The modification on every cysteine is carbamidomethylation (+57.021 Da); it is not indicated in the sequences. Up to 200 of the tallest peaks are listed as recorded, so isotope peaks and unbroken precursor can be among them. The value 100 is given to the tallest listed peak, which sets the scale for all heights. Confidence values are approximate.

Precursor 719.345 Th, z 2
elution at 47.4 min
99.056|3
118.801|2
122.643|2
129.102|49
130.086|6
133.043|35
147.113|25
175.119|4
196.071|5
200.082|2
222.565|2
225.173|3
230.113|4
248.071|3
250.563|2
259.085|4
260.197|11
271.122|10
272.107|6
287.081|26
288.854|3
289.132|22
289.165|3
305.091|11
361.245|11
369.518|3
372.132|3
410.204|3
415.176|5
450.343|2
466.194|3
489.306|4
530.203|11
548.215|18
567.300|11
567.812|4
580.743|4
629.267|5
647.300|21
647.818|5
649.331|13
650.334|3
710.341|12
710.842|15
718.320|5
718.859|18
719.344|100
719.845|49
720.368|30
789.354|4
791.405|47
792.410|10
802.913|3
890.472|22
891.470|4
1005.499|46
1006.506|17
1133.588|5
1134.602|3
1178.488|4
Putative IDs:
1. GSCKDVAACQTLK | 99%
Mods: only the fixed ones; Formula: C57H100N18O21S2; Bonds covered: 9 of 12; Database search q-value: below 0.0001; From protein: Expressed protein (TRIADDRAFT_63795, B3RTA4); Residues: 100-112; Measured neutral mass: 1436.675 Da
Assigned peaks: y1-H2O = 129.102, y1-NH3 = 130.086, immonium C(cam) = 133.043, y1 = 147.113, QT internal = 230.113, SC internal = 248.071, y2 = 260.197, b3-H2O = 287.081, CK internal = 289.132, b3 = 305.091, y3 = 361.245, b4-H2O = 415.176, b9-H2O^2 = 466.194, y4 = 489.306, b5-H2O = 530.203, b5 = 548.215, y10^2 = 567.300, b11-H2O^2 = 580.743, b6-H2O = 629.267, y5 = 649.331, y5+i = 650.334, parent-H2O^2 = 710.341, parent-H2O^2+i = 710.842, parent^2 = 719.344, parent^2+i = 719.845, b8 = 789.354, y7 = 791.405, y7+i = 792.410, y8 = 890.472, y8+i = 891.470, y9 = 1005.499, y9+i = 1006.506, y10 = 1133.588, b11 = 1178.488

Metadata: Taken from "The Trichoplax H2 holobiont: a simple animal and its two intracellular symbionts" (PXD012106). Sample origin: Trichoplax sp. H2. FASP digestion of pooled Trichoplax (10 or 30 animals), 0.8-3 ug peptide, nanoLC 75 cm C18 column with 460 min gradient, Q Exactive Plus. The sample: material: whole animals. Digested with trypsin. Fragmentation method: HCD.